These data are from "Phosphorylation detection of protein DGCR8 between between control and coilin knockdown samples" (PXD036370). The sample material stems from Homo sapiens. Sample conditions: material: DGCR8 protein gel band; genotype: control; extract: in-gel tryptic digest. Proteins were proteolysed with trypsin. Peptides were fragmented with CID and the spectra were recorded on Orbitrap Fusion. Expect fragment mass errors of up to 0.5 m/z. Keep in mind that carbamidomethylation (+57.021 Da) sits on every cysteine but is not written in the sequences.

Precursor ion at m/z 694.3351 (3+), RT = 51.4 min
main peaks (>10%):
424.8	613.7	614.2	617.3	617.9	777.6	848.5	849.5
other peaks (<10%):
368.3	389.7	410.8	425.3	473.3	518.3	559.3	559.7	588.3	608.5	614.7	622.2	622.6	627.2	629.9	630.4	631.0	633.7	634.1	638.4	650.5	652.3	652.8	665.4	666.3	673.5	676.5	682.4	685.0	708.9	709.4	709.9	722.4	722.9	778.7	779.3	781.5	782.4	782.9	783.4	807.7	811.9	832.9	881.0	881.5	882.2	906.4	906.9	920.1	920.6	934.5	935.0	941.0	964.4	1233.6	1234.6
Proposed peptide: GRPPTEPLPDGWIM(+15.99)TFHN
Posterior probability: 99%
Mods: oxidation on M14; Elemental formula: C94H137N25O27S; Error: -0.1 ppm; From protein: Microprocessor complex subunit DGCR8 (DGCR8, Q8WYQ5); Protein positions: 296-313; Organism: Homo sapiens; Peptide ends: one end was not made by the enzyme; Order taken from the database: G1-R2, P3-E6, P7-L8, P9-W12, T15-F16, H17-N18
What each peak is: [(617.3, "y10^2+"), (848.5, "b8"), (424.8, "b8^2+"), (849.5, "b8 13C"), (608.5, "y10-18^2+"), (665.4, "y5"), (708.9, "b13^2+"), (1233.6, "y10"), (638.4, "b6"), (652.3, "b12^2+"), (722.4, "y12^2+"), (1234.6, "y10 13C"), (782.4, "b14^2+"), (934.5, "y16^2+"), (518.3, "y4"), (906.4, "b16^2+"), (666.3, "y5 13C")]